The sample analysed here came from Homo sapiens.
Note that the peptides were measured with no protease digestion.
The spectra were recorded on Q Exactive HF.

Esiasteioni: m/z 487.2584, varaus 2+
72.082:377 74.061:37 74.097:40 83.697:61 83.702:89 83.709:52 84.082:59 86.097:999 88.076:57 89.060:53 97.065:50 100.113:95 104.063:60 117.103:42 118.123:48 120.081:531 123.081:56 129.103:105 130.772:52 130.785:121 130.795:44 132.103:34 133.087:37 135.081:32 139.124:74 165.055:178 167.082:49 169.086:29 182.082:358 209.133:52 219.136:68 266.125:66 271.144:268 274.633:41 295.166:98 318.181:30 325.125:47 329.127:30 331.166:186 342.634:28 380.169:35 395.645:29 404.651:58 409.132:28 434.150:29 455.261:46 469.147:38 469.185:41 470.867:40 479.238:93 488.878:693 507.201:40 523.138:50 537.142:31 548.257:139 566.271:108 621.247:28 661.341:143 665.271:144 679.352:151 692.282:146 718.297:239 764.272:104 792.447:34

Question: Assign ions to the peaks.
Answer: {"y1 +Y": 182.082, "y2 +L": 295.166, "b2 +HQ": 266.125, "b3 +N": 380.169, "b4 +V": 479.238, "b5 +S": 566.271, "b6 +I": 679.352, "b7 +L": 792.447, "b5-H2O": 548.257, "b5-H2O^2": 274.633, "b6-H2O": 661.341, "imm(V)": 72.082, "imm(L/I)": 86.097}

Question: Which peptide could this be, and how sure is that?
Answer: HQNVSILY
Probability: 99%

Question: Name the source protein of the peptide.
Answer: Adenylate cyclase type 7 (ADCY7, P51828), residues 275 to 282.

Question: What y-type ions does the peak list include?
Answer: y1 and y2.

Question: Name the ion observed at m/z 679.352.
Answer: The peak at m/z 679.352 comes from b6, that is, the first 6 residues (HQNVSI), charge 1+.

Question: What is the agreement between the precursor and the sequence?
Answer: theoretical_mz=487.2587; error=-0.6 ppm.